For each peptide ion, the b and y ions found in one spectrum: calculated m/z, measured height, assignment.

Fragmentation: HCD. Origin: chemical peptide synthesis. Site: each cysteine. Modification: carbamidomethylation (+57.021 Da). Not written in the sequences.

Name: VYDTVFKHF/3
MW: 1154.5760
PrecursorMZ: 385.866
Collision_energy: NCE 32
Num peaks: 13
166.086 218 y1
263.139 27 b2
303.145 999 y2
339.192 28 y5^2
389.716 48 y6^2
431.240 180 y3
447.229 67 y7^2
479.214 17 b4
528.761 28 y8^2
578.309 331 y4
677.377 101 y5
778.425 114 y6
893.452 134 y7

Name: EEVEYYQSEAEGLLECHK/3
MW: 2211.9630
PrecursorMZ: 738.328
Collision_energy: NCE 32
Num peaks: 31
147.113 109 y1
259.092 863 b2
284.172 282 y2
343.668 39 y5^2
358.161 156 b3
400.210 19 y6^2
428.721 72 y7^2
444.202 445 y3
487.203 82 b4
493.242 26 y8^2
528.761 101 y9^2
573.245 501 y4
593.282 39 y10^2
636.798 255 y11^2
650.267 64 b5
686.329 584 y5
700.827 281 y12^2
782.359 378 y13^2
799.413 156 y6
813.330 38 b6
856.435 999 y7
863.891 286 y14^2
928.412 202 y15^2
977.946 51 y16^2
985.477 492 y8
1042.468 28 y17^2
1056.514 619 y9
1185.557 315 y10
1272.589 931 y11
1400.647 130 y12
1563.711 34 y13

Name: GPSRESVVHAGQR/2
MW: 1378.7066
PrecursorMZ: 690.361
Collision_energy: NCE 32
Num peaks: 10
175.119 999 y1
431.236 310 y4
510.765 277 b10^2
568.295 524 y5
603.305 336 b12^2
812.426 380 b8
853.464 405 y8
949.485 517 b9
982.506 624 y9
1205.602 444 b12

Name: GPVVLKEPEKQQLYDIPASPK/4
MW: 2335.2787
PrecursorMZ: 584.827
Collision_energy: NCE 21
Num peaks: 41
155.081 133 b2
244.166 30 y2
250.147 421 y5^2
254.150 121 b3
297.702 5 b6^2
306.689 31 y6^2
331.198 16 y3
353.218 66 b4
362.224 28 b7^2
402.235 26 y4
445.254 36 b12^3
445.735 36 y8^2
466.302 43 b5
475.271 7 b9^2
482.949 101 b13^3
499.287 999 y5
537.303 64 b14^3
538.623 48 y14^3
566.306 4 y10^2
575.645 374 b15^3
594.397 12 b6
612.372 92 y6
613.340 81 b16^3
624.335 39 y16^3
630.335 16 y11^2
662.030 133 y17^3
667.377 130 b12^2
694.383 6 y12^2
695.053 374 y18^3
723.440 42 b7
723.919 241 b13^2
727.398 288 y7
728.075 289 y19^3
758.904 4 y13^2
805.451 42 b14^2
807.430 62 y14^2
862.965 809 b15^2
871.952 21 y15^2
890.462 123 y8
919.507 150 b16^2
1259.663 4 y11

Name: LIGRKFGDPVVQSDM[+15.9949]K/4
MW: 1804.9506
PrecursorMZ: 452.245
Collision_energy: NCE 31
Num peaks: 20
147.113 375 y1
227.175 158 b2
248.607 16 y4^2
294.148 398 y2
296.508 44 b8^3
312.637 47 y5^2
328.859 53 b9^3
362.171 23 y6^2
386.745 64 b7^2
409.175 125 y3
444.259 385 b8^2
492.785 525 b9^2
496.207 545 y4
542.319 999 b10^2
591.853 174 b11^2
624.266 270 y5
723.334 113 y6
772.483 40 b7
790.398 105 y14^2
887.510 195 b8

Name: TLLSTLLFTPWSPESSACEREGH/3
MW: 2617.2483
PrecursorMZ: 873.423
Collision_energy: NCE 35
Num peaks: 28
156.077 122 y1
213.098 52 y2
215.139 961 b2
328.223 231 b3
342.141 24 y3
415.255 142 b4
498.242 58 y4
516.303 44 b5
516.712 27 y9^2
581.233 22 y10^2
627.284 53 y5
629.387 39 b6
629.759 233 y11^2
673.276 164 y12^2
766.315 12 y13^2
787.315 121 y6
814.842 197 y14^2
858.352 116 y7
865.365 46 y15^2
945.384 163 y8
1032.416 298 y9
1161.459 102 y10
1258.512 999 y11
1345.544 461 y12
1531.623 91 y13
1628.676 267 y14
1729.724 30 y15
1876.792 19 y16

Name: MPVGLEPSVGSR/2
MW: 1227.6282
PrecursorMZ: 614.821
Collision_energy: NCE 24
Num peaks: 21
175.119 18 y1
229.101 131 b2
301.666 5 y6^2
319.172 31 y3
328.169 409 b3
385.190 88 b4
418.241 8 y4
498.274 158 b5
500.775 81 y10^2
505.273 15 y5
549.301 999 y11^2
602.326 639 y6
627.317 303 b6
731.368 368 y7
811.402 7 b8
844.452 109 y8
901.474 630 y9
910.470 18 b9
1000.542 277 y10
1054.524 9 b11
1097.595 109 y11

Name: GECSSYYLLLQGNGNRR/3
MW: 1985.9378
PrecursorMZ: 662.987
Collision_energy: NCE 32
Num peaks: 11
175.119 117 y1
187.071 213 b2
347.102 81 b3
457.749 92 y8^2
514.291 140 y9^2
570.833 166 y10^2
652.365 458 y11^2
733.897 413 y12^2
777.413 705 y13^2
820.929 913 y14^2
900.944 999 y15^2

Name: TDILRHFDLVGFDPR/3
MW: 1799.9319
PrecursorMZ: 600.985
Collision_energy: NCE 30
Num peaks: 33
175.119 46 y1
217.082 25 b2
272.172 999 y2
330.166 20 b3
345.682 2 y6^2
368.709 13 b6^2
387.199 2 y3
442.243 15 b7^2
443.250 4 b4
499.756 420 b8^2
534.267 11 y4
556.298 281 b9^2
591.289 97 y5
599.351 28 b5
601.801 2 y10^2
605.833 95 b10^2
634.343 66 b11^2
679.852 5 y11^2
690.357 39 y6
707.878 10 b12^2
736.394 44 y12^2
736.410 44 b6
765.391 228 b13^2
792.936 12 y13^2
803.441 17 y7
850.449 5 y14^2
883.478 13 b7
918.468 14 y8
998.505 39 b8
1065.536 3 y9
1111.589 31 b9
1210.658 5 b10
1267.679 4 b11

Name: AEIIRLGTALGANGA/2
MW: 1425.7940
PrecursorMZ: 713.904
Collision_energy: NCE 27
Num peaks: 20
147.076 88 y2
201.087 599 b2
261.119 423 y3
314.171 187 b3
389.178 239 y5
502.262 181 y6
548.330 201 b11^2
583.356 284 b5
583.848 153 b12^2
640.870 132 b13^2
669.380 431 b14^2
696.440 281 b6
753.462 185 b7
854.509 208 b8
925.547 622 b9
1000.553 238 y11
1038.631 999 b10
1095.652 377 b11
1113.637 181 y12
1166.689 599 b12

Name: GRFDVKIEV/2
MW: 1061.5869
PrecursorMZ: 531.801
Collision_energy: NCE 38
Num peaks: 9
118.086 104 y1
214.130 53 b2
247.129 189 y2
408.740 201 b7^2
473.261 110 b8^2
476.225 999 b4
575.294 613 b5
703.389 973 b6
945.515 43 b8